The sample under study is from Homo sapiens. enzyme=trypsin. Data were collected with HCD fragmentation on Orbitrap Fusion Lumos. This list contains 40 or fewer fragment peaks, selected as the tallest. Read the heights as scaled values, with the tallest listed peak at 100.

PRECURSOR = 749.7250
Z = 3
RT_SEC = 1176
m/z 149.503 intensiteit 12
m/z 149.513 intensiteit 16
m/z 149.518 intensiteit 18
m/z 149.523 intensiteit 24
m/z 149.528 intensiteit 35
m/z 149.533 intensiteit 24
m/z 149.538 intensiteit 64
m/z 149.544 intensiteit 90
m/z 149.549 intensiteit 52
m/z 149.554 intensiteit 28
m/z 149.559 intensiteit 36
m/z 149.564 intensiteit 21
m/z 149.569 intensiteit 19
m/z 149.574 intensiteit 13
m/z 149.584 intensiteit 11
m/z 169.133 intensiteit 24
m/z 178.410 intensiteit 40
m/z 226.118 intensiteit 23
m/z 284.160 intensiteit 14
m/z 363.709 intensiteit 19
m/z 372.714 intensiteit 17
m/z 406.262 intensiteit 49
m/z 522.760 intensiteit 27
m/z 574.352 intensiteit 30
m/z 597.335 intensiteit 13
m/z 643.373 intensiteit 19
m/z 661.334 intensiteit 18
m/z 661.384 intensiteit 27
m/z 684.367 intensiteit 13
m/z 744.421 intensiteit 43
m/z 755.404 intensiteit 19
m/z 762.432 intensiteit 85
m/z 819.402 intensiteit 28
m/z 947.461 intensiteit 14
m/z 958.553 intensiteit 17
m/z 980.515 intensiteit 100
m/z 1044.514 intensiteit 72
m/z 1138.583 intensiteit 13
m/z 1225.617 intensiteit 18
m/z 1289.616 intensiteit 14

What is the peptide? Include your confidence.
{"(+304.21)-TPASTPVSGTPQASPM(+15.99)IER": 0.99}

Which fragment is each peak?
980.515 y9-CH4SO; 762.432 b5; 1044.514 y9; 406.262 b1; 744.421 b5-H2O; 574.352 b3; 819.402 y7; 661.384 b4; 522.760 y9²⁺; 643.373 b4-H2O; 755.404 y7-CH4SO; 1225.617 y12-CH4SO; 661.334 y5; 958.553 b7; 1289.616 y12; 284.160 internal PVS; 947.461 y8; 1138.583 y11-CH4SO; 597.335 y5-CH4SO; 684.367 y6-CH4SO

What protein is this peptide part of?
BAR/IMD domain-containing adapter protein 2-like 1 (BAIAP2L1, Q9UHR4), residues 248 to 266.

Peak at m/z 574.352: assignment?
m/z 574.352 is b3: the first 3 residues (TPA), charge 1+.